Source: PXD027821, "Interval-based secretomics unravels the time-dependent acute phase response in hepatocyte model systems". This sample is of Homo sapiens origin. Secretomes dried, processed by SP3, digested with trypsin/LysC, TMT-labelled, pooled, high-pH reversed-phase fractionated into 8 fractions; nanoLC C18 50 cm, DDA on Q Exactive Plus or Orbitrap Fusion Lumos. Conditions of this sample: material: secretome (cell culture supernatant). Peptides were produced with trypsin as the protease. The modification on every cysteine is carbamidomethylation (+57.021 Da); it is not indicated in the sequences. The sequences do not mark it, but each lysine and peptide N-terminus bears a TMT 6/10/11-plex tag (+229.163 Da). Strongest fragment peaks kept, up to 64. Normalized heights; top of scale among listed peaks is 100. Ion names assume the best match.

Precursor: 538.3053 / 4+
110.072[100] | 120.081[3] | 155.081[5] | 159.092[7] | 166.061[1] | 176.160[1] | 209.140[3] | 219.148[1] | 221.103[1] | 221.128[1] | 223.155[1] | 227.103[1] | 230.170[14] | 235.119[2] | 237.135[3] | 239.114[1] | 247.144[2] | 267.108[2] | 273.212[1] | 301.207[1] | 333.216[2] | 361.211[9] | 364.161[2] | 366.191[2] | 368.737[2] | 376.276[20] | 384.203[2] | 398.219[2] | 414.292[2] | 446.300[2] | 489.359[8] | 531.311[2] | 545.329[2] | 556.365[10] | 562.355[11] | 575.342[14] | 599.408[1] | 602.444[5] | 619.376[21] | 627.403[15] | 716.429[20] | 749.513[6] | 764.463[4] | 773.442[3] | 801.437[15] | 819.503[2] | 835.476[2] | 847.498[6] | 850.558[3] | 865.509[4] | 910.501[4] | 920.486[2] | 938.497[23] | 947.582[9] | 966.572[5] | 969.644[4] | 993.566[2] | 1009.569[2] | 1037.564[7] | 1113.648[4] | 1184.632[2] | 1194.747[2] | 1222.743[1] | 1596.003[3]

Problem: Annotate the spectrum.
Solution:
  376.276 y(1)
  562.355 y(2)
  619.376 y(3)
  716.429 y(4)
  966.572 y(6)
  1113.648 y(7)
  361.211 b(1)
  575.342 b(3)
  801.437 b(5)
  938.497 b(6)
  1037.564 b(7)
  1184.632 b(8)
  545.329 y(2)-NH3
  920.486 b(6)-H2O
  333.216 a(1)
  446.300 a(2)
  773.442 a(5)
  910.501 a(6)
  1009.569 a(7)
  155.081 int. PG
  209.140 int. HV-CO
  219.148 int. VF-CO
  227.103 int. PE
  235.119 int. HP
  237.135 int. HV
  239.114 int. EH-CO
  247.144 int. VF
  267.108 int. EH
  364.161 int. PEH
  384.203 int. HVF
  398.219 int. FIH
  110.072 immonium H
  120.081 immonium F
  159.092 immonium W
  230.170 intact tag

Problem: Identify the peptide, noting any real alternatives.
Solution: MLTPEHVFIHPGWK
Est. probability: 0.99

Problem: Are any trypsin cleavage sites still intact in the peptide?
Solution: Missed sites: 0.

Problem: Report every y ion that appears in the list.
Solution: y1, y2, y3, y4, y6 and y7.

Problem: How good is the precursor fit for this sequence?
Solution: Error +0.4 ppm vs. calculated m/z 538.3051.